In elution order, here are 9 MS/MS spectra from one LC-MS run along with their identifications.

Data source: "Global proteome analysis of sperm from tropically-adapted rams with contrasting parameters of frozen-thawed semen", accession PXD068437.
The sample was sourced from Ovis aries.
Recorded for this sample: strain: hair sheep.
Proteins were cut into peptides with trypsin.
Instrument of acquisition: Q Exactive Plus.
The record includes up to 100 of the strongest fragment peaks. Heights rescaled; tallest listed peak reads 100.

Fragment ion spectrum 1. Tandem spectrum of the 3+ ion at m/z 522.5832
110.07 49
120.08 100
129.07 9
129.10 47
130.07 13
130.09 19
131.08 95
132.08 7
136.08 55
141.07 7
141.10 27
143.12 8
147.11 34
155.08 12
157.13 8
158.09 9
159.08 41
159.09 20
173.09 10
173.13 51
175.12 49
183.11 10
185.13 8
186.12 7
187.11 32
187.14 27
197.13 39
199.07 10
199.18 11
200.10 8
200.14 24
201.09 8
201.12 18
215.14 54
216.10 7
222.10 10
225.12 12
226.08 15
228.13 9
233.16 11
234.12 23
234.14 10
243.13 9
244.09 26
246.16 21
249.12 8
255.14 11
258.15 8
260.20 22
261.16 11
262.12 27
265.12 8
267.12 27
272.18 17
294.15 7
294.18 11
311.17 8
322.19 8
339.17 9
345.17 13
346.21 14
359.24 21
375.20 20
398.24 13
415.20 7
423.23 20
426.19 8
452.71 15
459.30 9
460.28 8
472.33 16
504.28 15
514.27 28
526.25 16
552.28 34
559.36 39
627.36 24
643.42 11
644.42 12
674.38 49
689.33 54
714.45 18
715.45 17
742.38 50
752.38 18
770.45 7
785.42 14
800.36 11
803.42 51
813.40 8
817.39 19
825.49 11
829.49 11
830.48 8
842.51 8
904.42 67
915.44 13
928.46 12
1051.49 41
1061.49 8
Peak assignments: 110.07: H immonium | 120.08: F immonium | 131.08: a(2)+ | 141.07: b(2)-H2O+ | 158.09: y(1)-NH3+ | 159.08: b(2)+ | 175.12: y(1)+ | 322.19: y(2)+ | 345.17: y(5)++ | 375.20: int(NLF) | 423.23: y(3)+ | 452.71: y(7)++ | 526.25: y(8)++ | 552.28: y(4)+ | 689.33: y(5)+ | 800.36: y(6)-NH3+ | 817.39: y(6)+ | 904.42: y(7)+ | 1051.49: y(8)+
Peptide: SAENLFSQHETFR 99%
Formula: C68H100N20O23
Explained intensity: 32%
Backbone bonds with an ion: 9 of 12
Order taken from the database: S1-A2, E3-L5

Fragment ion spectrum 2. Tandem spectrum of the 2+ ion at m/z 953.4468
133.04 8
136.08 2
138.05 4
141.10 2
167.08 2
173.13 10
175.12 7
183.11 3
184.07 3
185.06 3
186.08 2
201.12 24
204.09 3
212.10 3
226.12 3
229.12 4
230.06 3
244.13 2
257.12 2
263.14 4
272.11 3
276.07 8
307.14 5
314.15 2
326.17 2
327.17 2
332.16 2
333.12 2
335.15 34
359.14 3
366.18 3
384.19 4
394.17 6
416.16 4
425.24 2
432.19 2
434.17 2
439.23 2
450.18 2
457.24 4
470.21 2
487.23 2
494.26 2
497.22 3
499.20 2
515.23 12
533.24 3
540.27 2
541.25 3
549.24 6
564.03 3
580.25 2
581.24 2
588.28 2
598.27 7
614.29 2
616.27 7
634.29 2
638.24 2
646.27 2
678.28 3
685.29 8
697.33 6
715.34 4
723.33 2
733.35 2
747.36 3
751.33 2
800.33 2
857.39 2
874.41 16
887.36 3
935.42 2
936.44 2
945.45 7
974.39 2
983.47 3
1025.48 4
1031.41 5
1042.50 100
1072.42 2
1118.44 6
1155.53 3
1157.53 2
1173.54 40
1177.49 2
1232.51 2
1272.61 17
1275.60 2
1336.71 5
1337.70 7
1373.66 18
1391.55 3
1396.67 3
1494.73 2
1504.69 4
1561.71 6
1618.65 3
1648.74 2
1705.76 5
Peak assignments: 133.04: C(cam) immonium | 173.13: a(2)+ | 175.12: y(1)+ | 183.11: b(2)-H2O+ | 201.12: b(2)+ | 226.12: int(VGS-H2O) | 229.12: int(VE) | 244.13: int(VGS) | 276.07: int(DC(+57.02)) | 314.15: int(MTV-H2O) | 326.17: int(PVE) | 327.17: b(4)-H2O+ | 332.16: int(MTV) | 333.12: int(GSGM) | 335.15: y(2)+ | 384.19: b(5)-H2O+ | 425.24: int(PVEV) | 450.18: y(3)+ | 494.26: int(PAPVE) | 515.23: b(6)-H2O+ | 533.24: b(6)+ | 549.24: y(4)+ | 616.27: b(7)-H2O+ | 678.28: y(5)+ | 715.34: b(8)-H2O+ | 733.35: b(8)+ | 857.39: y(7)-NH3+ | 874.41: y(7)+ | 945.45: y(8)+ | 1025.48: y(9)-NH3+ | 1042.50: y(9)+ | 1155.53: y(10)-H2O+ | 1173.54: y(10)+ | 1272.61: y(11)+ | 1373.66: y(12)+ | 1504.69: y(13)+ | 1561.71: y(14)+ | 1648.74: y(15)+ | 1705.76: y(16)+
Peptide: TVGSGMTVMPAPVEVDC(+57.02)R 99%
Formula: C78H132N22O27S3
Explained intensity: 68%
Backbone bonds with an ion: 15 of 17
Protein match: Uncharacterized protein (IQCN, A0AC11ESG5)
Order taken from the database: T1-V2, P12-V13

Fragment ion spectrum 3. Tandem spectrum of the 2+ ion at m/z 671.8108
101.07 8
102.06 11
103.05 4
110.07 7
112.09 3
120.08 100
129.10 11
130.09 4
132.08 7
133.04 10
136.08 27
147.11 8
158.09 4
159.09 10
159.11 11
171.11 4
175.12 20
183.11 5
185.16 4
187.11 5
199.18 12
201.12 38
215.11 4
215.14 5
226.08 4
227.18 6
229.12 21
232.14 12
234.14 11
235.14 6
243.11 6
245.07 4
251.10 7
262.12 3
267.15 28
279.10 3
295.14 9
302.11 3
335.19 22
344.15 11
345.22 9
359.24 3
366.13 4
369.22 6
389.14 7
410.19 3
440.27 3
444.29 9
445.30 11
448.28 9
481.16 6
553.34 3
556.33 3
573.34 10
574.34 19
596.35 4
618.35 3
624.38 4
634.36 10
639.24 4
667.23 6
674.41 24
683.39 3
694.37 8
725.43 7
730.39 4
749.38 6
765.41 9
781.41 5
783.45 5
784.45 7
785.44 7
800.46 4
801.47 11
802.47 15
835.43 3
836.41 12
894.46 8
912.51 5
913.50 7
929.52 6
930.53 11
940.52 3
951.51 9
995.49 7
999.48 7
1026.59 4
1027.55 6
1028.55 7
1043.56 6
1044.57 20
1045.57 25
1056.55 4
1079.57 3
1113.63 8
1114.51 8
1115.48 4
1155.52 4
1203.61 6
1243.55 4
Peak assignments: 102.06: E immonium | 129.10: y(1)-H2O+ | 130.09: y(1)-NH3+ | 136.08: Y immonium | 147.11: y(1)+ | 159.09: W immonium | 201.12: a(2)+ | 229.12: b(2)+ | 234.14: y(2)+ | 335.19: y(3)+ | 344.15: b(3)+ | 366.13: int(DYS) | 389.14: int(SDW) | 410.19: y(7)-NH3++ | 448.28: y(4)+ | 481.16: int(DYSD) | 634.36: y(5)+ | 749.38: y(6)+ | 836.41: y(7)+ | 999.48: y(8)+ | 1114.51: y(9)+ | 1243.55: y(10)+
Peptide: VEDYSDWITSK 99%
Formula: C60H87N13O22
Explained intensity: 27%
Backbone bonds with an ion: 10 of 10
Protein match: Serine protease 54 (PRSS54, A0AC11E1F6)
Order taken from the database: none

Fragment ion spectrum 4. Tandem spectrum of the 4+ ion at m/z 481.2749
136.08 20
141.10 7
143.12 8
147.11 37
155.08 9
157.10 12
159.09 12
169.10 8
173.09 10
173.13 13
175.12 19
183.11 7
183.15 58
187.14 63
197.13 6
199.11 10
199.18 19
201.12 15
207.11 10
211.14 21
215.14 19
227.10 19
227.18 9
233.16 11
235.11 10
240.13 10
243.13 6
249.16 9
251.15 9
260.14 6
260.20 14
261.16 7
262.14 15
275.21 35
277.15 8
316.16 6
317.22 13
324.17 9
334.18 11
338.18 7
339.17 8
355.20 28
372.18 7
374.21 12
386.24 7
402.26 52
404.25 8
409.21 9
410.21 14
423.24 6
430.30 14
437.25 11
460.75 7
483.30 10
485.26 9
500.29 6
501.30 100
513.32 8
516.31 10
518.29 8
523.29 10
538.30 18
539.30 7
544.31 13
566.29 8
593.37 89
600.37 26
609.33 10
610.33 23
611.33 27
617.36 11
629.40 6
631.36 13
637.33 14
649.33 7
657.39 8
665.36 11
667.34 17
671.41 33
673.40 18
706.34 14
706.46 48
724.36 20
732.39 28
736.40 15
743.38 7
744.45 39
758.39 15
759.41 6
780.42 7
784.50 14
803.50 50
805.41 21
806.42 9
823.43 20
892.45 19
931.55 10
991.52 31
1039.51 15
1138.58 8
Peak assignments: 147.11: y(1)+ | 169.10: b(2)-H2O+ | 251.15: y(4)++ | 275.21: y(2)+ | 316.16: int(PAF) | 324.17: int(SVH) | 355.20: int(PEK) | 386.24: y(3)-H2O+ | 404.25: y(3)+ | 423.24: b(4)+ | 437.25: int(SVHL) | 460.75: b(9)++ | 500.29: int(PAFLA) | 501.30: y(4)+ | 600.37: y(5)+ | 665.36: b(6)+ | 671.41: y(6)+ | 736.40: b(7)+ | 784.50: y(7)+ | 823.43: b(8)+ | 931.55: y(8)+ | 991.52: b(10)+ | 1138.58: b(11)+
Peptide: VSVHLEASPAFLAVPEKK 99%
Formula: C89H144N22O25
Explained intensity: 26%
Backbone bonds with an ion: 13 of 17
Order taken from the database: V1-H4, L5-E6
Looks chimeric with: GVPIYLGIK (2+), giving 157.10: b(2)+ | 260.20: y(2)+ | 317.22: y(3)+ | 430.30: y(4)+ | 593.37: y(5)+ | 803.50: y(7)+

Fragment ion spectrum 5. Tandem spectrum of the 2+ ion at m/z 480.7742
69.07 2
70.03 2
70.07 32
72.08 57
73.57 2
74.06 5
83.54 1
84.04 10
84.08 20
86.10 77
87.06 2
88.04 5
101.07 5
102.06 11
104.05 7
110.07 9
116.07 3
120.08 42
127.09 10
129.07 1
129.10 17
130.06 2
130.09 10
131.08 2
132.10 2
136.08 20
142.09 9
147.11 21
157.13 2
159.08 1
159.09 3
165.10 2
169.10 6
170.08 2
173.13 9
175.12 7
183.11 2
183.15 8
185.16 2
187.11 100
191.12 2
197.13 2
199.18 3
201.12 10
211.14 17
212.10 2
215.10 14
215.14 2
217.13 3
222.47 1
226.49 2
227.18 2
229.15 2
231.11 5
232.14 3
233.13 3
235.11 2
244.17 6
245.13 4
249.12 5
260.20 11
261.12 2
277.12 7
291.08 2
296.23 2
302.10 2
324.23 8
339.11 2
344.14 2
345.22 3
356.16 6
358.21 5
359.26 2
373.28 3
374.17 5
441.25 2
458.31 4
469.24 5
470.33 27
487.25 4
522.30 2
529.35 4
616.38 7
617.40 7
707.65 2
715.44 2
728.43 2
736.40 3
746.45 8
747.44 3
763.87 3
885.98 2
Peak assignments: 70.07: P immonium | 72.08: V immonium | 84.04: E-H2O immonium | 84.08: K-NH3 immonium | 86.10: L/I immonium | 88.04: a(1)+ | 102.06: E immonium | 120.08: F immonium | 129.10: y(1)-H2O+ | 130.09: y(1)-NH3+ | 147.11: y(1)+ | 183.15: int(PL-CO) | 187.11: a(2)+ | 199.18: int(LI-CO) | 211.14: int(PL) | 215.10: b(2)+ | 217.13: int(FP-CO) | 227.18: int(LI) | 245.13: int(FP) | 249.12: int(EF-CO) | 260.20: y(2)+ | 277.12: int(EF) | 324.23: int(PLI) | 344.14: b(3)+ | 356.16: int(EFP-H2O) | 358.21: int(FPL) | 373.28: y(3)+ | 374.17: int(EFP) | 470.33: y(4)+ | 487.25: int(EFPL) | 617.40: y(5)+ | 728.43: y(6)-H2O+ | 746.45: y(6)+
Peptide: DVEFPLIK 99%
Formula: C46H73N9O13
Explained intensity: 72%
Backbone bonds with an ion: 6 of 7
Order taken from the database: D1-V2

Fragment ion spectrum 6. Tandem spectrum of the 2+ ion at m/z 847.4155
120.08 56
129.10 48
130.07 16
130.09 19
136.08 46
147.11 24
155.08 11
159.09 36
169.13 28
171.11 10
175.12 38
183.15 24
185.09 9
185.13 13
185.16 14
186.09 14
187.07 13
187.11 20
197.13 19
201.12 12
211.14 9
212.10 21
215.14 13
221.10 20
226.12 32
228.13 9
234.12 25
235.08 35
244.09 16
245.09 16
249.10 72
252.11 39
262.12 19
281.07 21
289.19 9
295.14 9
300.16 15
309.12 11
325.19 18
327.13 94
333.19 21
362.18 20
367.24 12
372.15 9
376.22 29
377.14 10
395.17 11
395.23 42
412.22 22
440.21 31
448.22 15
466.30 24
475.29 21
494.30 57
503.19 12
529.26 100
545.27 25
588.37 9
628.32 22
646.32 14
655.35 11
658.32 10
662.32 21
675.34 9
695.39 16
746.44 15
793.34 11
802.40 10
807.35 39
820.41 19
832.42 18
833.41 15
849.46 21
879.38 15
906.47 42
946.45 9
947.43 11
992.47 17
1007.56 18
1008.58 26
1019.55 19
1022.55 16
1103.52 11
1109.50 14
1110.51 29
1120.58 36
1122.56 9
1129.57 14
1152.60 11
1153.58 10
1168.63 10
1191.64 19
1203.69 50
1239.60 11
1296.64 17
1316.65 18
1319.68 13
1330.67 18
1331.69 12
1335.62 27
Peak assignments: 129.10: y(1)-H2O+ | 130.09: y(1)-NH3+ | 147.11: y(1)+ | 187.07: b(2)+ | 201.12: y(2)-NH3+ | 289.19: y(3)+ | 376.22: y(4)+ | 475.29: y(5)+ | 503.19: b(6)+ | 588.37: y(6)+ | 746.44: y(8)+ | 906.47: y(9)+ | 1019.55: y(10)+ | 1120.58: y(11)+ | 1191.64: y(12)+ | 1319.68: y(14)+
Peptide: ADMGGAATIC(+57.02)SAIVSAAK 90%
Formula: C69H120N20O25S2
Explained intensity: 16%
Backbone bonds with an ion: 12 of 17
Order taken from the database: A1-D2, M3-G4, G5-A6, S11-A12

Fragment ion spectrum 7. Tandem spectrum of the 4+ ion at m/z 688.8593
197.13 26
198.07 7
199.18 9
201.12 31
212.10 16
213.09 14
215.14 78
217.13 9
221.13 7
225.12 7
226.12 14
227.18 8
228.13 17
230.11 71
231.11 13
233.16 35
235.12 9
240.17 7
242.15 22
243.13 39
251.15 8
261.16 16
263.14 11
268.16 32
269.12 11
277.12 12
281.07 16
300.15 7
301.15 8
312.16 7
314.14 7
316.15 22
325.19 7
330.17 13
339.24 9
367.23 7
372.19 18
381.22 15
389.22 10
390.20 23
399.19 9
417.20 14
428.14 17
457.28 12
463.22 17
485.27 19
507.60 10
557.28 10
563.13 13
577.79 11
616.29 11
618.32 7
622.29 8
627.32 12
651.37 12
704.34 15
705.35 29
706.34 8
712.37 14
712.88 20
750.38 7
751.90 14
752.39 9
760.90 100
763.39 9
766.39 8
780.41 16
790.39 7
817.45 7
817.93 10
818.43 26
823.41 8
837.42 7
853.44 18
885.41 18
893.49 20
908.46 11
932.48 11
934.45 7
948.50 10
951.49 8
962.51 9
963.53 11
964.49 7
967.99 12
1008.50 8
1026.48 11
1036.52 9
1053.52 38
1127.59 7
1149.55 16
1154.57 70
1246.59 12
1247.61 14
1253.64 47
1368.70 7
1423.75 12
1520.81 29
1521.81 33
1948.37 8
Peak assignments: 201.12: int(IS) | 212.10: int(NP) | 215.14: a(2)+ | 225.12: b(2)-H2O+ | 230.11: int(TQ) | 233.16: int(IF-CO) | 235.12: int(PH) | 243.13: b(2)+ | 261.16: int(IF) | 268.16: int(PGI) | 269.12: int(NPG) | 301.15: int(TQA) | 312.16: int(DIT-H2O) | 314.14: int(QAN) | 316.15: int(ISD) | 330.17: int(DIT) | 367.23: int(PGIV) | 372.19: b(3)-H2O+ | 381.22: y(3)+ | 390.20: b(3)+ | 417.20: int(SDIT) | 463.22: int(FISD) | 485.27: b(4)-H2O+ | 507.60: y(13)+++ | 577.79: y(9)++ | 618.32: y(10)-H2O++ | 627.32: y(10)++ | 651.37: y(5)+ | 705.35: b(6)+ | 712.37: y(12)++ | 712.88: y(12)++ isotope | 751.90: y(13)-H2O++ | 752.39: y(13)-NH3++ | 760.90: y(13)++ | 763.39: y(6)-NH3+ | 780.41: y(6)+ | 817.93: y(14)++ | 818.43: b(7)+ | 837.42: y(22)+++ | 853.44: y(15)++ | 893.49: y(7)+ | 908.46: y(16)-H2O++ | 967.99: y(17)++ | 1053.52: y(8)+ | 1154.57: y(9)+ | 1253.64: y(10)+ | 1423.75: y(12)+ | 1520.81: y(13)+ | 1521.81: y(13)+ isotope
Peptide: EIFISDITQANPGIVTC(+57.02)LENRPHK 99%
Formula: C120H194N34O38S
Explained intensity: 67%
Backbone bonds with an ion: 15 of 23
Order taken from the database: E1-I2, I4-D6, T8-Q9, G13-I14, N20-R21, P22-K24

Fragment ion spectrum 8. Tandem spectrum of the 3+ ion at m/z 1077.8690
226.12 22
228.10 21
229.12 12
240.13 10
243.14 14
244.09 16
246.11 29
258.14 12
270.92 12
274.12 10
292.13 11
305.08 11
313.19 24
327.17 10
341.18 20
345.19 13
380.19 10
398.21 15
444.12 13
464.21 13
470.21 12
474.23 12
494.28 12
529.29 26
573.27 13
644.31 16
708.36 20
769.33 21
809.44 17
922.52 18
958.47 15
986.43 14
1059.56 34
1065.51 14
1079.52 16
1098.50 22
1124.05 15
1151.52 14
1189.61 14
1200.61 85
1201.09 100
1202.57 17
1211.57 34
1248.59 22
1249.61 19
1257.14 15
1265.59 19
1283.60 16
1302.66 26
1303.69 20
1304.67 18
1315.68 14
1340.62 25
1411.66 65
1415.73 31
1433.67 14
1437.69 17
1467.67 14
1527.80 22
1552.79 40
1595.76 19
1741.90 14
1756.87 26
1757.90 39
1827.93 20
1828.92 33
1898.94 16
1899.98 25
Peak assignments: 226.12: int(PGA) | 228.10: b(3)-H2O+ | 240.13: int(IGS-H2O) | 246.11: b(3)+ | 258.14: int(IGS) | 341.18: b(4)-H2O+ | 380.19: int(EHL) | 398.21: b(5)-H2O+ | 809.44: y(6)+ | 922.52: y(7)+ | 1059.56: y(8)+ | 1079.52: y(18)-NH3++ | 1200.61: y(21)++ | 1257.14: y(22)++ | 1302.66: y(10)+ | 1415.73: y(11)+ | 1552.79: y(12)+ | 1756.87: y(14)+ | 1827.93: y(15)+ | 1828.92: y(15)+ isotope | 1898.94: y(16)+
Peptide: SGTIGSSELPGAFEAAGFHLNEHLYNMIIR 90%
Formula: C144H219N39O44S
Explained intensity: 36%
Backbone bonds with an ion: 12 of 29
Order taken from the database: S1-T3, I4-E8, P10-E14, G17-F18, N21-E22, Y25-R30

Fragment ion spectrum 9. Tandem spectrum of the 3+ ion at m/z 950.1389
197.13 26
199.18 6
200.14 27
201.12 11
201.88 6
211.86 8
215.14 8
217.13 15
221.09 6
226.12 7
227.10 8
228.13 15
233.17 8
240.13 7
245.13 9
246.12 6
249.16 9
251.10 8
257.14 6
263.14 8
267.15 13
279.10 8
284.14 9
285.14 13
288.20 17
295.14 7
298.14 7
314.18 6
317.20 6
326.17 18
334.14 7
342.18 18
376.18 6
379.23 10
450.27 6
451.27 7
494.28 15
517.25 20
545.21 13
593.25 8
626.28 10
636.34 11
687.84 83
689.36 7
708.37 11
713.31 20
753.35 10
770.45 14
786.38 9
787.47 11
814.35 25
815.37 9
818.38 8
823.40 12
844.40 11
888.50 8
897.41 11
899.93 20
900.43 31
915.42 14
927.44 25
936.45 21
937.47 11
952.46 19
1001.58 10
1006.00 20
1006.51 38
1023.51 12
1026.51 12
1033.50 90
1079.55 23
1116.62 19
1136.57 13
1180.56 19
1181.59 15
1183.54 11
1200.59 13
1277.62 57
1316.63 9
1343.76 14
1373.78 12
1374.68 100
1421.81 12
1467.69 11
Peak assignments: 267.15: a(2)+ | 288.20: y(2)+ | 295.14: b(2)+ | 342.18: int(PPF) | 451.27: y(3)+ | 517.25: y(9)++ | 636.34: y(5)+ | 687.84: y(12)++ | 844.40: b(7)+ | 897.41: b(8)-H2O+ | 915.42: b(8)+ | 936.45: y(8)+ | 1033.50: y(9)+ | 1180.56: y(10)+ | 1277.62: y(11)+ | 1374.68: y(12)+
Peptide: FFTGYLDAPVISYPPFPGNEANYLR 90%
Formula: C137H190N30O37
Explained intensity: 37%
Backbone bonds with an ion: 11 of 24
Order taken from the database: T3-D7, P9-Y13, G18-E20, A21-N22, L24-R25